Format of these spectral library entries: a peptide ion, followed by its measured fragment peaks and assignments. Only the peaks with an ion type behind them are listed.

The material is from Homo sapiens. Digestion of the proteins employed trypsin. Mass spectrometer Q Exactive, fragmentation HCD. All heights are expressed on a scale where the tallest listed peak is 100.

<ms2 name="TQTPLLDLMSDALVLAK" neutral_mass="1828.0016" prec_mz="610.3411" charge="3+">
<MZ>101.072 104.053 129.103 130.087 147.113 201.124 218.150 230.113 274.103 300.156 312.191 324.228 331.162 331.236 334.106 387.187 397.280 399.225 405.147 430.302 439.255 523.288 543.390 614.425 729.451 751.396 769.408 816.480 947.515</MZ>
<y>15 100 19 10 35 21 30 43 22 11 13 12 22 30 6 24 8 8 6 19 52 7 9 17 17 10 24 62 22</y>
<ann>"imm Q" "imm M" "y1-H2O" "y1-NH3" "y1" "y2-NH3" "y2" "b2" "internal SDA" "internal DAL" "internal TPL" "internal PLL" "b3" "y3" "internal MSD" "internal SDAL" "internal ALVL" "internal DALV" "internal MSDA" "y4" "internal PLLD" "b5-H2O" "y5" "y6" "y7" "b7-H2O" "b7" "y8" "y9"</ann>
</ms2>
Match probability: 99%